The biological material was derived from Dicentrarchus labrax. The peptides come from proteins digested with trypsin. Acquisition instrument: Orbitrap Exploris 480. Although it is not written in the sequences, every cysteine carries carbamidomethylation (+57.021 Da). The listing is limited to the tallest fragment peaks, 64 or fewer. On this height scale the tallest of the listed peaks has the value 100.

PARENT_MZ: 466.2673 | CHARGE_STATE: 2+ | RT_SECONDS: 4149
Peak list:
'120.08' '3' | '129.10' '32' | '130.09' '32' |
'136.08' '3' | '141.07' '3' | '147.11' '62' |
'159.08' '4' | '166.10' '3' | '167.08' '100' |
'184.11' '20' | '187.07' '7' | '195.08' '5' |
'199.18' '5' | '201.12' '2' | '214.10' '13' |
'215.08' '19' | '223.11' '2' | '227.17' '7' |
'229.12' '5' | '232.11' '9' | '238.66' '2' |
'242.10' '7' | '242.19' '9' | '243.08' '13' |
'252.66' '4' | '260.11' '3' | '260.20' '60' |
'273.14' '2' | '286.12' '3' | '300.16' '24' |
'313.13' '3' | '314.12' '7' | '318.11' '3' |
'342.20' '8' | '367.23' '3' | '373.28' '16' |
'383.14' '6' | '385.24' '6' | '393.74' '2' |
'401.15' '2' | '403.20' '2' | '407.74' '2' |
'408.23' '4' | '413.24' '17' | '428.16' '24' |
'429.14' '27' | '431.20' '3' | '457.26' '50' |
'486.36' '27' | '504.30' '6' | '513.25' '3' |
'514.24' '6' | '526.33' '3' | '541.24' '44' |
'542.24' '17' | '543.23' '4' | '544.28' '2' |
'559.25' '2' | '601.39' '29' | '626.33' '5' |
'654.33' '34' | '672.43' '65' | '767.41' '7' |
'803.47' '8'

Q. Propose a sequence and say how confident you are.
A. QMADLILK
Match probability: 99%
Other contenders: none in contention

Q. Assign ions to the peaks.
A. 129.10 is y1-H2O, 130.09 is y1-NH3, 147.11 is y1, 159.08 is internal AD-CO, 187.07 is internal AD, 199.18 is internal LI-CO, 201.12 is internal DL-CO, 227.17 is internal LI, 229.12 is internal DL, 232.11 is a2, 242.10 is b2-H2O, 242.19 is y2-H2O, 243.08 is b2-NH3, 260.11 is b2, 260.20 is y2, 300.16 is internal ADL, 313.13 is b3-H2O, 314.12 is b3-NH3, 318.11 is internal MAD, 342.20 is internal DLI, 373.28 is y3, 413.24 is internal ADLI, 428.16 is b4-H2O, 429.14 is b4-NH3, 457.26 is prec-H2O++, 486.36 is y4, 541.24 is b5-H2O, 559.25 is b5, 601.39 is y5, 654.33 is b6-H2O, 672.43 is y6, 767.41 is b7-H2O, 803.47 is y7

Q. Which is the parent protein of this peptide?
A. Serotransferrin (A0A8C4EL87), residues 310 to 317 (not unique: other genes encoding it, 5).

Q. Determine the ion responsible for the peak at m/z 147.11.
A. The ion at m/z 147.11 is y1, corresponding to the last residue (K), charge 1+.